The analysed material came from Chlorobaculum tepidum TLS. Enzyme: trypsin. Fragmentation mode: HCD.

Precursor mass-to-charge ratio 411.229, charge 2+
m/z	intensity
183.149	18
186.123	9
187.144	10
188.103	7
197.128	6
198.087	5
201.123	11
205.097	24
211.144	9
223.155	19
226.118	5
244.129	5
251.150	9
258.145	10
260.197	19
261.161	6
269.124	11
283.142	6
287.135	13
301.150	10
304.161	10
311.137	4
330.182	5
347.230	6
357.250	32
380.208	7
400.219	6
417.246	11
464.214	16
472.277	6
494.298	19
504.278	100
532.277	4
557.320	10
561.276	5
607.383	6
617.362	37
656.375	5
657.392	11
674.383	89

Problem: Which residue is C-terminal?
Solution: Arginine [R].

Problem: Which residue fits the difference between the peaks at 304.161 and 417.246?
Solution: The observed gap, 113.085, agrees with the residue mass of leucine or isoleucine (L/I), 113.084.

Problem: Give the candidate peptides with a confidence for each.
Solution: FGISLER
Confidence in the match: 99%
Lower-ranked matches: none found

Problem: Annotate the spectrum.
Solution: int(IS) (201.123); b2 (205.097); y4-NH3++ (244.129); int(GIS) (258.145); y2-NH3 (287.135); y2 (304.161); y3-NH3 (400.219); y3 (417.246); y4 (504.278); y5 (617.362); y6-H2O (656.375); y6 (674.383)